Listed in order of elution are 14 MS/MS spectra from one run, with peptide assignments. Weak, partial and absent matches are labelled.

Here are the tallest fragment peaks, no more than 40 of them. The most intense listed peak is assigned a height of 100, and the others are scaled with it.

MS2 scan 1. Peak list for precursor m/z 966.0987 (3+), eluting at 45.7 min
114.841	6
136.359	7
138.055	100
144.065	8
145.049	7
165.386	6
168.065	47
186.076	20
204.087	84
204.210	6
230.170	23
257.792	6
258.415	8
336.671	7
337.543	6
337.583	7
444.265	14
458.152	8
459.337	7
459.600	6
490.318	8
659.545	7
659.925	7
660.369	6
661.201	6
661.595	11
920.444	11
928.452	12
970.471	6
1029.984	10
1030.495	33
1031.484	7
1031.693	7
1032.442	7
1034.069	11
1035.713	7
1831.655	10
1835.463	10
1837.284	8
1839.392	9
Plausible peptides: unknown

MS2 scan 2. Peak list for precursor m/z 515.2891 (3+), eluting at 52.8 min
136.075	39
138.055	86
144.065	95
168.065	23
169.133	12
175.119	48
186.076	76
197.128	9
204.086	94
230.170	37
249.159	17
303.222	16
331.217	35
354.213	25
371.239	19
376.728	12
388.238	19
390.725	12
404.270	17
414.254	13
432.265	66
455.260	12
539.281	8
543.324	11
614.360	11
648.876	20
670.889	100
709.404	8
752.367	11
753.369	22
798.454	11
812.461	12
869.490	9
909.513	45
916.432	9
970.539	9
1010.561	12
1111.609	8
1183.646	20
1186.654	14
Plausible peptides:
1. (tmt)-TTPPTAATPVR and O-linked sugar of composition HexNAc1 (+203.079 Da), position not fixed by the fragments (90%)
Marked peaks: 175.119 y1; 371.239 y3; 543.324 y5; 614.360 y6; 812.461 y8; 909.513 y9; 455.260 y9^2+; 1010.561 y10; 331.217 b1; 432.265 b2; 798.454 b6; 869.490 b7; 970.539 b8; 354.213 y3-NH3; 414.254 b2-H2O; 709.404 b5-H2O; 303.222 a1; 404.270 a2; 138.055 HexNAc fragment; 144.065 HexNAc fragment; 168.065 HexNAc-2H2O; 186.076 HexNAc-H2O; 204.086 HexNAc; 670.889 Y0^2+; 169.133 internal PV-CO; 197.128 internal PV; 539.281 internal PPTAAT; 230.170 intact tag

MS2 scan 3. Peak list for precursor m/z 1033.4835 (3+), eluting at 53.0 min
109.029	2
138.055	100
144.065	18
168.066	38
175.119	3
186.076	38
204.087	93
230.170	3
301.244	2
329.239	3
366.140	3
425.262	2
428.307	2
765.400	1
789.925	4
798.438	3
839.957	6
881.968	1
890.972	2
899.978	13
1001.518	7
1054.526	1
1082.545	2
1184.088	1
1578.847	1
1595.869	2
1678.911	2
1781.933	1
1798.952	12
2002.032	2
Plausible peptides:
1. (tmt)-VVN(HexNAc5Hex3)STTGPGEHLR isolated at M+1 (90%)
Backbone bonds with an ion: 6 of 12
Protein's organism: Mus musculus
Order not fixed by the main ion series: S4-T6, G7-E10, H11-L12
Marked peaks: 175.119 y1; 425.262 y3; 765.400 y7; 1054.526 y10; 329.239 b1; 428.307 b2; 301.244 a1; 138.055 HexNAc fragment; 144.065 HexNAc fragment; 168.066 HexNAc-2H2O; 186.076 HexNAc-H2O; 204.087 HexNAc; 366.140 HexHexNAc; 798.438 Y0^2+; 899.978 Y1^2+; 1001.518 Y2^2+; 1082.545 Y3^2+; 1595.869 Y0; 1798.952 Y1; 2002.032 Y2; 230.170 intact tag

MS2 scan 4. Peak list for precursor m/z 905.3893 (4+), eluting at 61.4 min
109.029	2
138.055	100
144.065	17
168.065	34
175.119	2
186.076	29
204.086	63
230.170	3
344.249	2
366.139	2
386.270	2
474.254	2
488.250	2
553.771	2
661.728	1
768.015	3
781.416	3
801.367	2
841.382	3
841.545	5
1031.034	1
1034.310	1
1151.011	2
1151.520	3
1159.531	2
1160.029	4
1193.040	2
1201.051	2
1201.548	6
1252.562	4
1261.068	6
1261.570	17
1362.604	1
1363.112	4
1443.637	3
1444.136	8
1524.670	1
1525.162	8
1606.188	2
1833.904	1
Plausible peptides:
1. (tmt)-RHEEGHMLN(HexNAc4Hex3)C(cam)TC(cam)FGQGR isolated at M+2 (90%)
Backbone bonds with an ion: 5 of 16
Protein's organism: Mus musculus
Order not fixed by the main ion series: H2-E4, G5-H6, L8-G16
Marked peaks: 175.119 y1; 386.270 b1; 781.416 b4; 488.250 b6^2+; 553.771 b7^2+; 138.055 HexNAc fragment; 144.065 HexNAc fragment; 168.065 HexNAc-2H2O; 186.076 HexNAc-H2O; 204.086 HexNAc; 366.139 HexHexNAc; 1159.531 Y0^2+; 1261.068 Y1^2+; 1362.604 Y2^2+; 1443.637 Y3^2+; 1524.670 Y4^2+; 230.170 intact tag; 1160.029 Y0^2+ isotope; 1261.570 Y1^2+ isotope; 1363.112 Y2^2+ isotope; 1444.136 Y3^2+ isotope; 1525.162 Y4^2+ isotope

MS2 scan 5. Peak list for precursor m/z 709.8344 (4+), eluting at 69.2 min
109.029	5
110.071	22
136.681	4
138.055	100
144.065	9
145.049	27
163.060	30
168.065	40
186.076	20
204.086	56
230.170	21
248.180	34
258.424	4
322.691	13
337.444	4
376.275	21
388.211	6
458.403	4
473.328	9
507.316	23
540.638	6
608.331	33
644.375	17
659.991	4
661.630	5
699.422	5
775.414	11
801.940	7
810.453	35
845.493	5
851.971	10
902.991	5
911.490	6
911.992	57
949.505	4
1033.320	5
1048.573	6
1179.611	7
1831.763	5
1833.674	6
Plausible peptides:
1. (tmt)-N(HexNAc2Hex5)STTLVMHMK(tmt) (90%)
Precursor mass error: -3.0 ppm
Backbone bonds with an ion: 4 of 9
Protein's organism: Mus musculus
Order not fixed by the main ion series: N1-V6
Marked peaks: 376.275 y1; 507.316 y2; 644.375 y3; 322.691 y3^2+; 775.414 y4; 388.211 y4^2+; 845.493 b6; 138.055 HexNAc fragment; 144.065 HexNAc fragment; 168.065 HexNAc-2H2O; 186.076 HexNAc-H2O; 204.086 HexNAc; 540.638 Y0^3+; 608.331 Y1^3+; 810.453 Y0^2+; 911.992 Y1^2+; 110.071 immonium H; 230.170 intact tag

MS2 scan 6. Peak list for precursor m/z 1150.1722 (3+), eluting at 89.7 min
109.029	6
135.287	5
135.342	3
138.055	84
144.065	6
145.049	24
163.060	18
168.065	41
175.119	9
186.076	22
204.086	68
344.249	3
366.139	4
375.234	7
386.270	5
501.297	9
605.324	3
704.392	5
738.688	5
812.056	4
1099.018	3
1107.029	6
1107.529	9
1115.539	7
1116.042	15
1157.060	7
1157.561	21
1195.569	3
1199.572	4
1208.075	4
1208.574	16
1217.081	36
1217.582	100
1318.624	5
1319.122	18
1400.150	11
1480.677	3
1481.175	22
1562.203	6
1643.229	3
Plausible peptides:
1. (tmt)-RDAMVGN(HexNAc2Hex5)YTC(cam)EVTELSR isolated at M+2 (90%)
Backbone bonds with an ion: 6 of 16
Protein's organism: Mus musculus
Order not fixed by the main ion series: A3-E11, T13-E14, L15-S16
Marked peaks: 175.119 y1; 375.234 y3; 605.324 y5; 704.392 y6; 386.270 b1; 501.297 b2; 138.055 HexNAc fragment; 144.065 HexNAc fragment; 168.065 HexNAc-2H2O; 186.076 HexNAc-H2O; 204.086 HexNAc; 366.139 HexHexNAc; 1115.539 Y0^2+; 1217.081 Y1^2+; 1318.624 Y2^2+; 1480.677 Y4^2+; 1116.042 Y0^2+ isotope; 1217.582 Y1^2+ isotope; 1319.122 Y2^2+ isotope; 1481.175 Y4^2+ isotope

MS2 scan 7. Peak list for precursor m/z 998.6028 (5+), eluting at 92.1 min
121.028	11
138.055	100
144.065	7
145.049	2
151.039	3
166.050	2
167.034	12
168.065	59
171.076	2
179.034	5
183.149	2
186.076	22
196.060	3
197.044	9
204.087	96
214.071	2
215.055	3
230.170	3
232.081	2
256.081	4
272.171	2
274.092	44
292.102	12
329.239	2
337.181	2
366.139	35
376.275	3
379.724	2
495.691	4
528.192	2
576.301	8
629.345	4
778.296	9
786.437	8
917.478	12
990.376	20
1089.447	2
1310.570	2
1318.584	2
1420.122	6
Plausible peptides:
1. (tmt)-VSC(cam)PIMPC(cam)SNATVPDGEC(cam)C(cam)PR with an N-glycan of about 2353 Da, composition not settled (90%)
Marked peaks: 272.171 y2; 778.296 y6; 990.376 y8; 495.691 y8^2+; 1089.447 y9; 329.239 b1; 576.301 b3; 786.437 b5; 917.478 b6; 138.055 HexNAc fragment; 144.065 HexNAc fragment; 168.065 HexNAc-2H2O; 186.076 HexNAc-H2O; 204.087 HexNAc; 366.139 HexHexNAc; 528.192 Hex2HexNAc; 1318.584 Y0^2+; 1420.122 Y1^2+; 230.170 intact tag

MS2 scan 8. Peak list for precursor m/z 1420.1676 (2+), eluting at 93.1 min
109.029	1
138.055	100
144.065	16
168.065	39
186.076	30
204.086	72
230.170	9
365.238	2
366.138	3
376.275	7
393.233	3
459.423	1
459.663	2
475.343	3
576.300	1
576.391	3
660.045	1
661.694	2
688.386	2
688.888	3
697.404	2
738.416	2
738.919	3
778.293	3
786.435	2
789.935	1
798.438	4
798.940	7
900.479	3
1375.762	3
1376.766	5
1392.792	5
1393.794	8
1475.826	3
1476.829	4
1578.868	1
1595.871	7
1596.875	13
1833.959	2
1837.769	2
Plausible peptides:
1. (tmt)-YFNYTVK(tmt), glycosylated (about 1445 Da of glycan, composition uncertain), taking the precursor as the M+2 isotope peak (90%)
Marked peaks: 376.275 y1; 475.343 y2; 576.391 y3; 393.233 b1; 365.238 a1; 138.055 HexNAc fragment; 144.065 HexNAc fragment; 168.065 HexNAc-2H2O; 186.076 HexNAc-H2O; 204.086 HexNAc; 366.138 HexHexNAc; 798.438 Y1^2+; 1392.792 Y0; 1595.871 Y1; 230.170 intact tag; 798.940 Y1^2+ isotope; 1393.794 Y0 isotope; 1596.875 Y1 isotope

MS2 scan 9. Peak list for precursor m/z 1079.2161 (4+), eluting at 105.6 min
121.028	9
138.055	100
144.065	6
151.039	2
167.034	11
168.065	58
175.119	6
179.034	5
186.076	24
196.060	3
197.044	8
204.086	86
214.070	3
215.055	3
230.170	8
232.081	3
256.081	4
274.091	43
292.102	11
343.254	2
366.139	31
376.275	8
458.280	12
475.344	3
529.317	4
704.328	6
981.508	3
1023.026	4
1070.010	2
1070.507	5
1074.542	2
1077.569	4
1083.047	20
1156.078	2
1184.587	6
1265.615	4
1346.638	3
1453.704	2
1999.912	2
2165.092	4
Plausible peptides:
1. (tmt)-LDAPTNLQFVN(HexNAc4Hex5Fuc1NeuAc2)ETDR isolated at M+1 (90%)
Backbone bonds with an ion: 4 of 14
Protein's organism: Mus musculus
Order not fixed by the main ion series: P4-D14
Marked peaks: 175.119 y1; 343.254 b1; 458.280 b2; 529.317 b3; 138.055 HexNAc fragment; 144.065 HexNAc fragment; 168.065 HexNAc-2H2O; 186.076 HexNAc-H2O; 204.086 HexNAc; 274.091 NeuAc-H2O; 292.102 NeuAc; 366.139 HexHexNAc; 981.508 Y0^2+; 1083.047 Y1^2+; 1156.078 Y1+Fuc^2+; 1184.587 Y2^2+; 1265.615 Y3^2+; 1346.638 Y4^2+; 2165.092 Y1; 230.170 intact tag

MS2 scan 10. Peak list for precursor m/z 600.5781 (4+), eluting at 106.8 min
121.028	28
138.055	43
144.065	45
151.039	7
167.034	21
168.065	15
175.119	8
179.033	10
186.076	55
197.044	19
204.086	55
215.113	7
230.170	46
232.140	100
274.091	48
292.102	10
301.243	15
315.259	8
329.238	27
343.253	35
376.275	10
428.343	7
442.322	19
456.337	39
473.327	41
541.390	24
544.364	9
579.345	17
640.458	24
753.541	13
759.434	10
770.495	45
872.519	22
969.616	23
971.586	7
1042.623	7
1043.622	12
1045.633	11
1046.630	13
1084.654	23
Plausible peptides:
1. (tmt)-LIPLTTQAPK(tmt) + O-linked sugar of composition HexNAc2Hex1NeuAc1 (+859.307 Da) (site open) (90%)
Marked peaks: 376.275 y1; 473.327 y2; 544.364 y3; 1084.654 y8; 343.253 b1; 456.337 b2; 315.259 a1; 428.343 a2; 138.055 HexNAc fragment; 144.065 HexNAc fragment; 168.065 HexNAc-2H2O; 186.076 HexNAc-H2O; 204.086 HexNAc; 274.091 NeuAc-H2O; 292.102 NeuAc; 770.495 Y0^2+; 230.170 intact tag

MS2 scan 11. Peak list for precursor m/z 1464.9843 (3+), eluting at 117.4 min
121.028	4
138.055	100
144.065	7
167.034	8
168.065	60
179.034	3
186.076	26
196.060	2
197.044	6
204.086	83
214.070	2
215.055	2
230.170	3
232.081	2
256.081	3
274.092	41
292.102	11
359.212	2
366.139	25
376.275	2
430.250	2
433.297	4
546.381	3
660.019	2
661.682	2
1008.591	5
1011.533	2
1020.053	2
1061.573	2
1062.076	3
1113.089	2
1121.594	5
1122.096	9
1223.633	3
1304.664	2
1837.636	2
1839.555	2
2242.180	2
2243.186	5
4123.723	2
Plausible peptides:
1. (tmt)-EAGNITTDGYEILGK(tmt) with an N-glycan of about 2353 Da, composition not settled, taking the precursor as the M+1 isotope peak (90%)
Marked peaks: 376.275 y1; 433.297 y2; 546.381 y3; 1008.591 y7; 359.212 b1; 430.250 b2; 138.055 HexNAc fragment; 144.065 HexNAc fragment; 168.065 HexNAc-2H2O; 186.076 HexNAc-H2O; 204.086 HexNAc; 366.139 HexHexNAc; 1020.053 Y0^2+; 1121.594 Y1^2+; 2242.180 Y1; 230.170 intact tag; 1122.096 Y1^2+ isotope; 2243.186 Y1 isotope

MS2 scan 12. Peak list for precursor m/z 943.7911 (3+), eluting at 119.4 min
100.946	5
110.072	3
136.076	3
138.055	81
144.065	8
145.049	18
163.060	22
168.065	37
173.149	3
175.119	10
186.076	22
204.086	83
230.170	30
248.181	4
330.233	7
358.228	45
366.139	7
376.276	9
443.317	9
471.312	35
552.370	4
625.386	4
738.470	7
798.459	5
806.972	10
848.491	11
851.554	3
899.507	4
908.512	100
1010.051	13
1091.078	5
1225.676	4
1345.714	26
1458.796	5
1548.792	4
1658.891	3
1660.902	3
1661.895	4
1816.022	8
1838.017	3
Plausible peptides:
1. (tmt)-QIPGLIQN(HexNAc2Hex5)MTIR (90%)
Precursor mass error: -1.7 ppm
Backbone bonds with an ion: 6 of 11
Protein's organism: Mus musculus
Order not fixed by the main ion series: P3-G4, Q7-I11
Marked peaks: 175.119 y1; 358.228 b1; 471.312 b2; 625.386 b4; 738.470 b5; 851.554 b6; 330.233 a1; 443.317 a2; 138.055 HexNAc fragment; 144.065 HexNAc fragment; 168.065 HexNAc-2H2O; 186.076 HexNAc-H2O; 204.086 HexNAc; 366.139 HexHexNAc; 806.972 Y0^2+; 908.512 Y1^2+; 1010.051 Y2^2+; 1091.078 Y3^2+; 1816.022 Y1; 230.170 intact tag

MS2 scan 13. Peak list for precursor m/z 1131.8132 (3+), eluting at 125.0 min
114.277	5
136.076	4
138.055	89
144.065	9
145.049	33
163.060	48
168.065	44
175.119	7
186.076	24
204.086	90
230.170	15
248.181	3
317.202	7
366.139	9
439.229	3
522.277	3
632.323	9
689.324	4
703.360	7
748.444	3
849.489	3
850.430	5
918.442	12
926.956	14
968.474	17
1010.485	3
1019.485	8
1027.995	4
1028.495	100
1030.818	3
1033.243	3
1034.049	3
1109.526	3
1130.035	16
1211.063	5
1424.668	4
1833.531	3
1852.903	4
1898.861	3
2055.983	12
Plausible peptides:
1. (tmt)-SWEAFSN(HexNAc2Hex7)LSYYTR (90%)
Precursor mass error: -3.0 ppm
Backbone bonds with an ion: 7 of 12
Protein's organism: Mus musculus
Order not fixed by the main ion series: W2-E3, S6-L8, S9-Y10, Y11-T12
Marked peaks: 175.119 y1; 439.229 y3; 689.324 y5; 317.202 b1; 632.323 b3; 703.360 b4; 850.430 b5; 138.055 HexNAc fragment; 144.065 HexNAc fragment; 168.065 HexNAc-2H2O; 186.076 HexNAc-H2O; 204.086 HexNAc; 366.139 HexHexNAc; 926.956 Y0^2+; 1028.495 Y1^2+; 1130.035 Y2^2+; 1211.063 Y3^2+; 1852.903 Y0; 2055.983 Y1; 136.076 immonium Y; 230.170 intact tag

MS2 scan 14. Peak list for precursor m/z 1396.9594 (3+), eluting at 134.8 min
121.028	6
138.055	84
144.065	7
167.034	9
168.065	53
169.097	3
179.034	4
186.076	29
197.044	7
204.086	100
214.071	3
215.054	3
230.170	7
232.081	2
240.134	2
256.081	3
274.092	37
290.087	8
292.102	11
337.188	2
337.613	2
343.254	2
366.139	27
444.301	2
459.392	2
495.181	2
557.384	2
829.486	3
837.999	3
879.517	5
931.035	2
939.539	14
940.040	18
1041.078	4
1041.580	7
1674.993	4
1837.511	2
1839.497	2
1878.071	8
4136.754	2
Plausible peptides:
1. (tmt)-LTINQWISN(HexNAc4Hex5NeuAc2NeuGc1)K(tmt) isolated at M+2 (90%)
Backbone bonds with an ion: 3 of 9
Protein's organism: Bos taurus
Order not fixed by the main ion series: N4-K10
Marked peaks: 343.254 b1; 444.301 b2; 557.384 b3; 138.055 HexNAc fragment; 144.065 HexNAc fragment; 168.065 HexNAc-2H2O; 186.076 HexNAc-H2O; 204.086 HexNAc; 274.092 NeuAc-H2O; 290.087 NeuGc-H2O; 292.102 NeuAc; 366.139 HexHexNAc; 837.999 Y0^2+; 939.539 Y1^2+; 1041.078 Y2^2+; 1674.993 Y0; 1878.071 Y1; 230.170 intact tag; 940.040 Y1^2+ isotope; 1041.580 Y2^2+ isotope

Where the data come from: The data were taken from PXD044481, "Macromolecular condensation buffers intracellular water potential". The sample was obtained from Mus musculus. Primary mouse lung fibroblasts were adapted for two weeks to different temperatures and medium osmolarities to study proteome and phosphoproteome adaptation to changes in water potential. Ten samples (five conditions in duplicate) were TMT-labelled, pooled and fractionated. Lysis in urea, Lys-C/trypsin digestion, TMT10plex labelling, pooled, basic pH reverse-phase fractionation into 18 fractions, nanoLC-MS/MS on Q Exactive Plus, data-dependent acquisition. Sample details: material: primary lung fibroblasts; tmt channels: control, hypoosmotic, hyperosmotic, low temperature, high temperature (duplicates) mixed in one run. The proteins had been digested by trypsin. The fragmentation method was HCD.